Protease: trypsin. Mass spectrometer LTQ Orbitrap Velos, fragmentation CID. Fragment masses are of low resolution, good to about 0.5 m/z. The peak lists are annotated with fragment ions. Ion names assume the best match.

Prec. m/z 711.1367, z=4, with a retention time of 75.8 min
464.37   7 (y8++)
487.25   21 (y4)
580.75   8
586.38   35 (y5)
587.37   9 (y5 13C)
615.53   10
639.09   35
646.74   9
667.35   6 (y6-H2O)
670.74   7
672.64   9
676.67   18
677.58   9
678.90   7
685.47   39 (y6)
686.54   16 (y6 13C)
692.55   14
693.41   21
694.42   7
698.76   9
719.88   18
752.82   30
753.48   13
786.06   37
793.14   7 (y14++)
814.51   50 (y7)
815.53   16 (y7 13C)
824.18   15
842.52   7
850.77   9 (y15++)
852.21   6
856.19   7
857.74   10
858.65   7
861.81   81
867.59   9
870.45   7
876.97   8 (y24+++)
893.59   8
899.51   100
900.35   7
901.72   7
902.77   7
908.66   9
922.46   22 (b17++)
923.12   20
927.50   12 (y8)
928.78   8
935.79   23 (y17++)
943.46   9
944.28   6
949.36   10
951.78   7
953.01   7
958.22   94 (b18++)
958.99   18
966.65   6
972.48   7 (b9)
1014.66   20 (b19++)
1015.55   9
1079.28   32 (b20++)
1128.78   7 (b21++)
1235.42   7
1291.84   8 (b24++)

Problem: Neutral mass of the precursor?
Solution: 2840.518 Da, which is the difference m/z − 1.00728 multiplied by 4.

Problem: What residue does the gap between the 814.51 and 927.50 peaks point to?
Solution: Peak-to-peak difference 112.99; matches leucine or isoleucine (L/I), residue mass 113.08.

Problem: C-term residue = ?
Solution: K (lysine).

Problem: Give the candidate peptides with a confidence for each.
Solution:
1) VNVNFADVLGIDEAKEEAIEVVNLLK 99%

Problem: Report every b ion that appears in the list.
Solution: b9, b17, b18, b19, b20, b21 and b24.

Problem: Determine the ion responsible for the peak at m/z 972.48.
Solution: m/z 972.48: b9, the first 9 residues (VNVNFADVL), charge 1+.

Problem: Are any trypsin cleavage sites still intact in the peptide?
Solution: Missed cleavages: 1; C-terminal to K15.